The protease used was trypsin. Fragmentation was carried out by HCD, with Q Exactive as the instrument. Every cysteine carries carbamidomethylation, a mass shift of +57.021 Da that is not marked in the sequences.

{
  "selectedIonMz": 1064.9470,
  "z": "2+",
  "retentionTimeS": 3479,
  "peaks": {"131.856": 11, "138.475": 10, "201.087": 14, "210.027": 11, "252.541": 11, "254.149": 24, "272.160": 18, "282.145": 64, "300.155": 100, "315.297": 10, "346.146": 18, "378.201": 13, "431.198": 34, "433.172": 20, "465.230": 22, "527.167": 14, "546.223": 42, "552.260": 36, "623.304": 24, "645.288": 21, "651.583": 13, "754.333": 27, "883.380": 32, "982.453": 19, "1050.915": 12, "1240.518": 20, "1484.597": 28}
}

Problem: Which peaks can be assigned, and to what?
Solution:
201.09: b2
272.16: a3
282.15: b3-H2O
300.16: b3
378.20: y4
431.20: b4
433.17: int(SVMD)
465.23: y5
546.22: b5
552.26: y6
623.30: y7
645.29: b6
754.33: y8
883.38: y9
982.45: y10
1240.52: y12
1484.60: y14

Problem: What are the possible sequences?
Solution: [+42.0106]-ASVMDVDEEEVEMASSSSGK (confidence 0.99)

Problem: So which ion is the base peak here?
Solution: m/z 300.155 represents b3, namely the first 3 residues (ASV), charge 1+.

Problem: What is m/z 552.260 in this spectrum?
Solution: The ion at m/z 552.260 is y6, corresponding to the last 6 residues (SSSSGK), charge 1+.

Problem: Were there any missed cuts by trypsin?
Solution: Zero missed sites.

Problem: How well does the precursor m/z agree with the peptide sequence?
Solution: The error is -1.4 ppm, given a calculated m/z of 1064.9485.